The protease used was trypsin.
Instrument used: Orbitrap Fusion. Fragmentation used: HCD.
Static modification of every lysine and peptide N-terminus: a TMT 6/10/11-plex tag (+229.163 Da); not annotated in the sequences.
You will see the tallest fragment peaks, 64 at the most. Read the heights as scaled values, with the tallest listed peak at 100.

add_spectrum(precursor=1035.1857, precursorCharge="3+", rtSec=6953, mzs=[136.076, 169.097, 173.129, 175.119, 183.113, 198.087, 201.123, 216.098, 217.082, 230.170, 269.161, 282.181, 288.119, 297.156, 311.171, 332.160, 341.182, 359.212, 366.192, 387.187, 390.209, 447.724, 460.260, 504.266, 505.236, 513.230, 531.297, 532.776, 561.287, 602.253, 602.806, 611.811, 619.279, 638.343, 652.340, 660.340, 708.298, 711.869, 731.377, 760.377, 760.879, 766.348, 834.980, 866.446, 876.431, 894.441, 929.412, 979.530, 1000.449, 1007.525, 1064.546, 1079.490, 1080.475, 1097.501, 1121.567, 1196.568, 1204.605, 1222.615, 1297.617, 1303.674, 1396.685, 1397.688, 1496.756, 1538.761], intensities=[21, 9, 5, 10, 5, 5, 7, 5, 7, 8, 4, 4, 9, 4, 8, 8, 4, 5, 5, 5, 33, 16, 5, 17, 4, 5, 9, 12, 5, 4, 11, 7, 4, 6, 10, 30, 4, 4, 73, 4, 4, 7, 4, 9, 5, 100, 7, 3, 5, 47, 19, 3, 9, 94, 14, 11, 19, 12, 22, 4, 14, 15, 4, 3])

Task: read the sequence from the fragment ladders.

The neutral mass is 3102.535 Da for the 3+ precursor at m/z 1035.1857.

Series: y; read from: C-terminus; start: water plus a proton (19.018):
y1 175.119: +156.101 = R
y3 390.209: +215.090 = a mass that would fit N + T, or Q + S
y4 505.236: +115.027 = D
y5 619.279: +114.043 = N
y6 766.348: +147.069 = F
y7 929.412: +163.064 = Y
y8 1000.449: +71.037 = A
y9 1097.501: +97.052 = P
y10 1196.568: +99.067 = V
y11 1297.617: +101.049 = T
y12 1396.685: +99.068 = V
Last y ion to whole peptide (MH+): 1706.86 = a gap of unknown composition

b ions in order from the N-terminus, measured from a proton (1.007):
b1 359.212: +358.205 = E with the terminal +229.16
b2 460.260: +101.048 = T
b3 531.297: +71.037 = A
b4 660.340: +129.043 = E
b5 731.377: +71.037 = A
b6 894.441: +163.064 = Y
b7 1007.525: +113.084 = L/I
b8 1064.546: +57.021 = G
b9 1121.567: +57.021 = G
b10 1222.615: +101.048 = T

From b 1222.615, y 1396.685 and the neutral mass: 485.25 = a gap of unknown composition

Sequence with mass gaps: ETAEAYLGGT[485.25 Da]VTVPAYFND[215.090 Da]R. L stands for leucine or isoleucine, which have the same mass.

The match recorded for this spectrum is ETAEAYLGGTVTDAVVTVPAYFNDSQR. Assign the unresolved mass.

Gap 485.25 -> VTDAV (485.249)
Gap 215.090 -> SQ (215.091)
The peptide's calculated mass is 3102.535 Da.

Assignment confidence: 0.99
Identified fragments:
| m/z | ion |
|---|---|
| 136.076 | immonium Y |
| 169.097 | internal PA |
| 173.129 | internal TV-CO |
| 175.119 | y1 |
| 183.113 | internal TV-H2O |
| 198.087 | internal SQ-H2O |
| 201.123 | internal TV |
| 216.098 | internal SQ |
| 217.082 | internal TD |
| 230.170 | intact tag |
| 288.119 | internal TDA |
| 332.160 | internal PAY |
| 359.212 | b1 |
| 387.187 | internal VTDA |
| 390.209 | y3 |
| 460.260 | b2 |
| 505.236 | y4 |
| 531.297 | b3 |
| 602.253 | y5-NH3 |
| 619.279 | y5 |
| 660.340 | b4 |
| 708.298 | internal PAYFND |
| 731.377 | b5 |
| 766.348 | y6 |
| 866.446 | a6 |
| 876.431 | b6-H2O |
| 894.441 | b6 |
| 929.412 | y7 |
| 979.530 | a7 |
| 1000.449 | y8 |
| 1007.525 | b7 |
| 1064.546 | b8 |
| 1079.490 | y9-H2O |
| 1080.475 | y9-NH3 |
| 1097.501 | y9 |
| 1121.567 | b9 |
| 1196.568 | y10 |
| 1204.605 | b10-H2O |
| 1222.615 | b10 |
| 1297.617 | y11 |
| 1303.674 | b11-H2O |
| 1396.685 | y12 |
| 1397.688 | y12 13C |